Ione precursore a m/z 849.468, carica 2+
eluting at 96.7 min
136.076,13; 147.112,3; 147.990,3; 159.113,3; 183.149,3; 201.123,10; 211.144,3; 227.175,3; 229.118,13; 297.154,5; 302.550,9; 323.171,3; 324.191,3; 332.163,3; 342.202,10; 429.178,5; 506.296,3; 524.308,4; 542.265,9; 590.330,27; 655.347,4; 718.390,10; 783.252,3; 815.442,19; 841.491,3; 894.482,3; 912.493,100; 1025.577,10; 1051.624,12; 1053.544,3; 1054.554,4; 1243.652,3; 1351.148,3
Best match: EVLLSMLPPGAPAQFK (prob. 0.99)
Elemental formula: C79H128N18O21S | Monoisotopic mass: 1696.9222 Da | Explained intensity: 76% | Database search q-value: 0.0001 | Source protein: Beta-carotene isomerase D27-like C-terminal domain-containing protein (KK1_042314, A0A151R222) | Protein positions: 112-127 | Observed mass: 1696.921 Da | Residues whose order the peaks leave open: E1-V2, S5-M6, G10-A11, P12-F15
Peak identities:
136.076,13 [?]; 147.112,3 [y1]; 147.990,3 [?]; 159.113,3 [?]; 183.149,3 [int LP-CO]; 201.123,10 [a2]; 211.144,3 [int LP]; 227.175,3 [int LL]; 229.118,13 [b2]; 297.154,5 [int PAQ]; 302.550,9 [?]; 323.171,3 [int PPGA]; 324.191,3 [b3-H2O]; 332.163,3 [int LSM]; 342.202,10 [b3]; 429.178,5 [?]; 506.296,3 [?]; 524.308,4 [b5-H2O]; 542.265,9 [?]; 590.330,27 [y5]; 655.347,4 [b6-H2O]; 718.390,10 [y7]; 783.252,3 [?]; 815.442,19 [y8]; 841.491,3 [?]; 894.482,3 [?]; 912.493,100 [y9]; 1025.577,10 [y10]; 1051.624,12 [?]; 1053.544,3 [?]; 1054.554,4 [?]; 1243.652,3 [y12]; 1351.148,3 [?]

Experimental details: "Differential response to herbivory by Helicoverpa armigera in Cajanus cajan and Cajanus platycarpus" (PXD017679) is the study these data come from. This one is from Cajanus cajan. Protease used: trypsin. Mass spectrometer: Q Exactive HF.